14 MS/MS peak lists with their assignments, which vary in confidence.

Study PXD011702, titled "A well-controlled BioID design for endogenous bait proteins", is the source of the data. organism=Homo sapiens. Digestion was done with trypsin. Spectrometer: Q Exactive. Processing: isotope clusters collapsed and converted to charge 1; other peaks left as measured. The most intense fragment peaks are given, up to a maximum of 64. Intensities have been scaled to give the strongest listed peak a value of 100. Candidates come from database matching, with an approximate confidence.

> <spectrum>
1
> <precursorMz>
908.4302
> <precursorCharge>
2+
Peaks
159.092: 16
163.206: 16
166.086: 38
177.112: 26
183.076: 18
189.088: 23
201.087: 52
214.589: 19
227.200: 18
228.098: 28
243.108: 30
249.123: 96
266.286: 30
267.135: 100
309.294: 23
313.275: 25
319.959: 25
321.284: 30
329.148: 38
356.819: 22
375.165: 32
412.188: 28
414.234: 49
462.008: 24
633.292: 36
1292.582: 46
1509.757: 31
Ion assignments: none made
Potential peptides: not identified

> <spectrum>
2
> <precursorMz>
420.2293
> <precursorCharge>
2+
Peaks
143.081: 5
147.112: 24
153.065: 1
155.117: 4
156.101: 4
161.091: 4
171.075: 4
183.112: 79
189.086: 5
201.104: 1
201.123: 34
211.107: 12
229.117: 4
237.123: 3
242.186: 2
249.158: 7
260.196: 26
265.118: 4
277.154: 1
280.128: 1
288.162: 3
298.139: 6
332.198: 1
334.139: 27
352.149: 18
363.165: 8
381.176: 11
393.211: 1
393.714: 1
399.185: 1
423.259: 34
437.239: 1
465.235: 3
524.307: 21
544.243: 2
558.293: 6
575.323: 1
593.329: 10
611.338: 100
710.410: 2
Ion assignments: y1 +K at 147.112, y2 +I at 260.196, y3 +Y at 423.259, y4 +T at 524.307, y5 +S at 611.338, y6 +V at 710.410, b2 +EV at 229.117, y2-H2O at 242.186, y5-H2O at 593.329, b2-H2O at 211.107, b3-H2O at 298.139, b4-H2O at 399.185, a2 at 201.123, int. ST-CO at 161.091, int. ST-H2O at 171.075, int. ST at 189.086, int. TY-CO at 237.123, int. YI-CO at 249.158, int. TY at 265.118, int. YI at 277.154, int. STY-H2O at 334.139, int. STY at 352.149, int. STYI at 465.235
Potential peptides: {"EVSTYIK": 0.98}
Bond coverage: 6 of 6

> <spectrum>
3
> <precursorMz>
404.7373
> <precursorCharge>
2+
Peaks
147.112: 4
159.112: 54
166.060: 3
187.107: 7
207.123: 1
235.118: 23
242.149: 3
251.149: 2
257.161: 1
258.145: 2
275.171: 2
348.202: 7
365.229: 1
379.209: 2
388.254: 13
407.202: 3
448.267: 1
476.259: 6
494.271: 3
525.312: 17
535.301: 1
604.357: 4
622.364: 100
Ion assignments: y1 +K at 147.112, y2 +Q at 275.171, y3 +L at 388.254, y4 +H at 525.312, y5 +P at 622.364, b2 +SV at 187.107, y2-H2O at 257.161, y2-NH3 at 258.145, a2 at 159.112, int. PH-CO at 207.123, int. PH at 235.118, int. LQ at 242.149, int. HL at 251.149, int. PHL at 348.202, int. HLQ at 379.209, int. PHLQ at 476.259
Potential peptides: {"SVPHLQK": 0.85}
Bond coverage: 5 of 6

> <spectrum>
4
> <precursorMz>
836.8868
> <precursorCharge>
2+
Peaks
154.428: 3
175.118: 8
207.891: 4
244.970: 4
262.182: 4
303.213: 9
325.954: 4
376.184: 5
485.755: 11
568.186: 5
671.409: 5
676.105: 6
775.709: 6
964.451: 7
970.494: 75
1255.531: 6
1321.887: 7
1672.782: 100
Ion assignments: y1 +R at 175.118, y2 +K at 303.213, y8 at 970.494, y8^2 at 485.755, b11 at 1255.531
Potential peptides: {"VTEDEEPPTEQDKR": 0.85}
Bond coverage: 4 of 13

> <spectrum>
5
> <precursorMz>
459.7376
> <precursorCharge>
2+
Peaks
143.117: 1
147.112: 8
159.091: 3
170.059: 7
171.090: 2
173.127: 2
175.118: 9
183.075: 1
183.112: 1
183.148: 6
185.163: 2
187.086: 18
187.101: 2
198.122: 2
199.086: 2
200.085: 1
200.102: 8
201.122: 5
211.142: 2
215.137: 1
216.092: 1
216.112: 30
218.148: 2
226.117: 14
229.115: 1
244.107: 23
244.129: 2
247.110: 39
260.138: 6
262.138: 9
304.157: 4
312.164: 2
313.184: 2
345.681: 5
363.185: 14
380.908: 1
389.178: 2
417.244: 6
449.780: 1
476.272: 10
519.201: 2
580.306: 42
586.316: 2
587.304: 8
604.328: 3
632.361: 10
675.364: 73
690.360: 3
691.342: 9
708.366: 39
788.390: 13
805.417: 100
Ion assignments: y1 +K at 147.112, y2 +D at 262.138, y3 +T at 363.185, y4 +L at 476.272, y5 +Q at 604.328, y6 +A at 675.364, b2 +GW at 244.107, y2-H2O at 244.129, y5-H2O at 586.316, y5-NH3 at 587.304, a2 at 216.112, int. AQL at 313.184, immonium W at 159.091
Potential peptides: {"GWAQLTDK": 0.95}
Bond coverage: 6 of 7

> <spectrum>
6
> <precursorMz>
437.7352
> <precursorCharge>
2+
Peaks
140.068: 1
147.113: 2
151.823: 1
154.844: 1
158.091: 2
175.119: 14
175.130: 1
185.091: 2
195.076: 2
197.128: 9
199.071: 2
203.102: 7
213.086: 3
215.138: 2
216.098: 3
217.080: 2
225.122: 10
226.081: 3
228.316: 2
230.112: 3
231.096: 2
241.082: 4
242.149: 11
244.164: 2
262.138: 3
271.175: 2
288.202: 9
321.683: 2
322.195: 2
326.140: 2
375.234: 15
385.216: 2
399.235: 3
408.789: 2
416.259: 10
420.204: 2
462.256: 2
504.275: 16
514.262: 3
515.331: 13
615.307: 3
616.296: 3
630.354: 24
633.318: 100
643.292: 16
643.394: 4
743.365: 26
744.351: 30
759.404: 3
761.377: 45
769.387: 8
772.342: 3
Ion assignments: y1 +R at 175.119, y2 +L at 288.202, y3 +S at 375.234, y4 +E at 504.275, y5 +E at 633.318, y6 +Q at 761.377, b2 +IQ at 242.149, y1-NH3 at 158.091, y2-NH3 at 271.175, y5-H2O at 615.307, y5-NH3 at 616.296, y6-H2O at 743.365, y6-NH3 at 744.351, b2-NH3 at 225.122, int. ES-H2O at 199.071, int. ES at 217.080
Potential peptides: {"IQEESLR": 0.50, "LQEESLR": 0.50}
Mass alone cannot separate the I and L versions.

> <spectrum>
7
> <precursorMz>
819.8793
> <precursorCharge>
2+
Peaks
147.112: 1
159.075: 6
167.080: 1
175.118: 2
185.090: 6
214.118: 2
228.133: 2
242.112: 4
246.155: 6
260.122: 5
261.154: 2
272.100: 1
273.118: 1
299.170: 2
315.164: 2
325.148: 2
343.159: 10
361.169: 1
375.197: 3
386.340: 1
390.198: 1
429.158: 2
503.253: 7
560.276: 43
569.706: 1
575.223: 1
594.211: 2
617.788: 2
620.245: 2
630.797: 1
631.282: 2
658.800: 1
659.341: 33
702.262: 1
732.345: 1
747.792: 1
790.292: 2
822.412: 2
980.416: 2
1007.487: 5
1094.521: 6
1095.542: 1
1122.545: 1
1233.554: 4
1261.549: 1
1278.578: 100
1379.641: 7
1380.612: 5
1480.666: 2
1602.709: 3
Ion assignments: none made
Potential peptides: no peptide assigned

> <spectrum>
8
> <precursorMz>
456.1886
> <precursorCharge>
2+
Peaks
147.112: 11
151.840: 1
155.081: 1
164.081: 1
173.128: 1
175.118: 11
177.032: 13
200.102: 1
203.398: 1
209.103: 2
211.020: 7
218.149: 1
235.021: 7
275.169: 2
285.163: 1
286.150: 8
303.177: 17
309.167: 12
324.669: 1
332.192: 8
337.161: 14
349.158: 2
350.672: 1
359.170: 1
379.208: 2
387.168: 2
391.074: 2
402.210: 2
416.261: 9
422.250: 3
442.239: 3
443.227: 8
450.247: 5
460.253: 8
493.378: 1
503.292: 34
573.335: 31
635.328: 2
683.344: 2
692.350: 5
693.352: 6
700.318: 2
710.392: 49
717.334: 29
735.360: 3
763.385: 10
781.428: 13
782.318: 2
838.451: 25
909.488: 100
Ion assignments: none made
Potential peptides: no reliable match

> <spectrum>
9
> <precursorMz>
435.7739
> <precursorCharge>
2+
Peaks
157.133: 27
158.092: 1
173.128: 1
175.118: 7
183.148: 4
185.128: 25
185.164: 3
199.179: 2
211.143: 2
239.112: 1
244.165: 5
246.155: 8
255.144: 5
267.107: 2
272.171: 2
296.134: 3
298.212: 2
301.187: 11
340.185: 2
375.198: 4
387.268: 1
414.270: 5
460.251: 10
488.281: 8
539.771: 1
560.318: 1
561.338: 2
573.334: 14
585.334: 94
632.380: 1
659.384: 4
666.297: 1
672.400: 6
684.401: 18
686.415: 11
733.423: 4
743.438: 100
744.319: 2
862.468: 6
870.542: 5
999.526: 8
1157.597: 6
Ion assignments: y1 +R at 175.118, y4 +SPT at 460.251, y5 +I at 573.334, y6 +I at 686.415, b2 +AL at 185.128, b3 +I at 298.212, y1-NH3 at 158.092, a2 at 157.133, prec at 870.542
Potential peptides: {"ALIISPTR": 0.30, "ALILSPTR": 0.30}
Mass alone cannot separate the I and L versions.

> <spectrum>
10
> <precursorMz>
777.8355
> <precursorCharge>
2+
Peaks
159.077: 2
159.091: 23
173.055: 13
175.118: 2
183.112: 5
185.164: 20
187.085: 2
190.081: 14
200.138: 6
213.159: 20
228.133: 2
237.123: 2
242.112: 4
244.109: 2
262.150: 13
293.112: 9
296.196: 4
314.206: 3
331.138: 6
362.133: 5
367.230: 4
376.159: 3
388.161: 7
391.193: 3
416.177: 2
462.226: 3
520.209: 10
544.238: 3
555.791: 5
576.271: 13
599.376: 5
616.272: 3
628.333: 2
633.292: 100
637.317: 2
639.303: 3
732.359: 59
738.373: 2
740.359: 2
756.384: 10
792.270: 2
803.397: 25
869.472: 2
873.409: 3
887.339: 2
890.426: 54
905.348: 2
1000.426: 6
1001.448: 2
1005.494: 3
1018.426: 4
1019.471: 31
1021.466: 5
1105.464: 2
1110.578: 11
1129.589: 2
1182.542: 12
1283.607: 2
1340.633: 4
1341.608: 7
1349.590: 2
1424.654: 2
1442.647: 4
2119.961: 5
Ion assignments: none made
Potential peptides: unassigned

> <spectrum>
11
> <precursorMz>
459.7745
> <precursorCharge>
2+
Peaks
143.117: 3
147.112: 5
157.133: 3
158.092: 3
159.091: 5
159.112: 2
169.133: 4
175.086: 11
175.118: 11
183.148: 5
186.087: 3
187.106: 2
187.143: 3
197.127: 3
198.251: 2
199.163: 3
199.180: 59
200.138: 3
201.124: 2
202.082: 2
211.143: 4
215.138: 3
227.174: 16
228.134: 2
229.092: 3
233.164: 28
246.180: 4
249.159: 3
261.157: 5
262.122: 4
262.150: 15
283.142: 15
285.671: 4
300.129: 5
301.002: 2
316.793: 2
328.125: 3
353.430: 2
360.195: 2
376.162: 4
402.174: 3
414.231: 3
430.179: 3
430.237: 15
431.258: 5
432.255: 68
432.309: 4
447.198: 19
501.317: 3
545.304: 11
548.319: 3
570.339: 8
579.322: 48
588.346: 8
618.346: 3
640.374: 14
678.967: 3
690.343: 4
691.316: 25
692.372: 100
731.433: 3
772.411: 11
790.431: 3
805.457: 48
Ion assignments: none made
Potential peptides: unidentified

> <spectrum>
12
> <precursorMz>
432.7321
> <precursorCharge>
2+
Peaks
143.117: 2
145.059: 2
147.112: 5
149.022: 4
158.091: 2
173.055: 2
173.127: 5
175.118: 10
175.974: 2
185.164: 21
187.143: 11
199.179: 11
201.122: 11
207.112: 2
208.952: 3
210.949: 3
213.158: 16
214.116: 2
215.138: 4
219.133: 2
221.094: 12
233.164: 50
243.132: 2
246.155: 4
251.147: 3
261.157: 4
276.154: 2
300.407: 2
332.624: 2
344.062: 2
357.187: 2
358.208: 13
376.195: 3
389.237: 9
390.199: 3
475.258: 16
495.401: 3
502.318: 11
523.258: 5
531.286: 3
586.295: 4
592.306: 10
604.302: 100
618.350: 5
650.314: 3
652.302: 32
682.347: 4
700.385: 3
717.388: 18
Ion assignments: y1 +K at 147.112, y7 at 717.388, b2 +FL at 261.157, b6 at 604.302, b3-H2O at 357.187, b6-H2O at 586.295, a2 at 233.164
Potential peptides: {"FLNASANK": 0.35}

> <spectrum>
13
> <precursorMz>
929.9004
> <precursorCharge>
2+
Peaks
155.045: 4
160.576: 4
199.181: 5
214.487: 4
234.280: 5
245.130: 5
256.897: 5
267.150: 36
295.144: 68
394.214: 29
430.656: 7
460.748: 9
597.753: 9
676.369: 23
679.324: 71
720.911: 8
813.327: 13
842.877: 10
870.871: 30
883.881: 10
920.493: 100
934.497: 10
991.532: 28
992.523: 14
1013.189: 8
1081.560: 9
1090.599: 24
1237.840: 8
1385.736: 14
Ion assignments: none made
Potential peptides: no peptide assigned

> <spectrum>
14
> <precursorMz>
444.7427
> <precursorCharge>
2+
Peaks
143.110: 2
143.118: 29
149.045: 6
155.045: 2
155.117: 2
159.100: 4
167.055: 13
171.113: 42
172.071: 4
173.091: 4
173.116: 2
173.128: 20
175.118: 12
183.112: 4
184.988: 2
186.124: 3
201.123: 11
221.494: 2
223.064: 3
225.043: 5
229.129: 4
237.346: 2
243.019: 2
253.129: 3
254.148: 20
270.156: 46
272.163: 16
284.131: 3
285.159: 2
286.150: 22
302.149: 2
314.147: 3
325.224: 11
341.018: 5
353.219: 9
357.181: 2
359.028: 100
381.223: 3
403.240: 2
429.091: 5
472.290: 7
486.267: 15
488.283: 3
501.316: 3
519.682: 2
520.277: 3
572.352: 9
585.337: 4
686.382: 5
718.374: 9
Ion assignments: none made
Potential peptides: unidentified